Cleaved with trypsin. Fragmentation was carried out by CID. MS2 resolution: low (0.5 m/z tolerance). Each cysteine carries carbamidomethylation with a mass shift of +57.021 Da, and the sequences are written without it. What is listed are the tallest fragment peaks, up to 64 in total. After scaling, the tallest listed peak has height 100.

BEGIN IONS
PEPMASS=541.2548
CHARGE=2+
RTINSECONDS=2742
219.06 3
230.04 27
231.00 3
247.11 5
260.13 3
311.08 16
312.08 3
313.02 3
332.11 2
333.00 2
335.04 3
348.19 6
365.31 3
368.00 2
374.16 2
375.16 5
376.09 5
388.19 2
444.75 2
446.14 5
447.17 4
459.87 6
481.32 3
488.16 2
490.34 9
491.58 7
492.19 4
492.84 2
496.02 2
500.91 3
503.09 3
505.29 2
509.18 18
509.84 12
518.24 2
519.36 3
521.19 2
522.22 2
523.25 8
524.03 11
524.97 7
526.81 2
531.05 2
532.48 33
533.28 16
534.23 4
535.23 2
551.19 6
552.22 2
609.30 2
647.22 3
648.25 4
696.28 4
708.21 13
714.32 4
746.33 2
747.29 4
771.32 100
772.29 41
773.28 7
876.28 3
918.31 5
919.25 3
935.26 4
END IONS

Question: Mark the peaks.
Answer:
260.13  y(2) +LK
388.19  y(3) +Q
551.19  y(4) +Y
714.32  y(5) +Y
771.32  y(6) +G
311.08  b(2) +YM[Oxidation]
368.00  b(3) +G
531.05  b(4) +Y
935.26  b(7) +YQL
696.28  y(5)-H2O
503.09  a(4)
532.48  precursor-H2O++
552.22  y(4) 13C
772.29  y(6) 13C

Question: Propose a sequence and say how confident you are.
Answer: YM[Oxidation]GYYQLK [0.99]

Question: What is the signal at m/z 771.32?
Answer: It is y(6) at m/z 771.32: the last 6 residues (GYYQLK), charge 1+.

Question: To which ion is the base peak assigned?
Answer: Assignment for m/z 771.32: y(6), i.e. the last 6 residues (GYYQLK), charge 1+.

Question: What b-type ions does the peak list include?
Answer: b2, b3, b4 and b7.

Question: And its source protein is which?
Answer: Phospholipase A1 (pldA, P0A922), residues 211 to 218.